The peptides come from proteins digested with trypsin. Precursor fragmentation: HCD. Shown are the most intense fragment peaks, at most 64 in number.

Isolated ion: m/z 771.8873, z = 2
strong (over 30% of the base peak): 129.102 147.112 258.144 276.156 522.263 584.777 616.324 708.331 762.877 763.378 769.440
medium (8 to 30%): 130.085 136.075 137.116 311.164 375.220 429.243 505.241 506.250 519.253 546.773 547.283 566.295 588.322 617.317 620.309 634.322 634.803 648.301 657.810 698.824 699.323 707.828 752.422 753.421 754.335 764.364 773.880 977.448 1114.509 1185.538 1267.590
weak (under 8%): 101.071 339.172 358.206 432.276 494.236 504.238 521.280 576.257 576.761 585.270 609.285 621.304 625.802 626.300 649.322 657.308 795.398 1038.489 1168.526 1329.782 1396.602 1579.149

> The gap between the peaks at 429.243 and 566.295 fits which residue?
The distance between the peaks is 137.052, which fits the residue mass of histidine (H), 137.059.

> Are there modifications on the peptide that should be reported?
No, there is none to report.

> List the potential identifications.
1) KTQAHTQQNMVEK | 0.99

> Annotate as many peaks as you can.
763.378 → precursor-NH3^2
276.156 → y2
762.877 → precursor-H2O^2
129.102 → y1-H2O
147.112 → y1
258.144 → y2-H2O
584.777 → b10^2
708.331 → y12^2 M+1
634.322 → b11^2
977.448 → y8
699.323 → y12-NH3^2
707.828 → y12^2
375.220 → y3
1114.509 → y9
519.253 → b9^2
1185.538 → y10
1267.590 → b11
566.295 → b5
698.824 → b12^2
130.085 → y1-NH3
506.250 → y4
648.301 → y11-H2O^2
429.243 → b4
620.309 → y5
1168.526 → y10-NH3
576.761 → b10-NH3^2 M+1
649.322 → b6-H2O
101.071 → imm Q
626.300 → b11-NH3^2 M+1
625.802 → b11-NH3^2
657.308 → y11^2
358.206 → b3
576.257 → b10-NH3^2
795.398 → b7

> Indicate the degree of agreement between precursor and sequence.
By calculation the m/z is 771.8883, which means an error of -1.3 ppm.

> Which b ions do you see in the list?
b3, b4, b5, b7, b9, b10, b11 and b12.

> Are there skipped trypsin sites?
1 missed: after K1.

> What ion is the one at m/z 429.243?
m/z 429.243, ion b4, the first 4 residues (KTQA), charge 1+.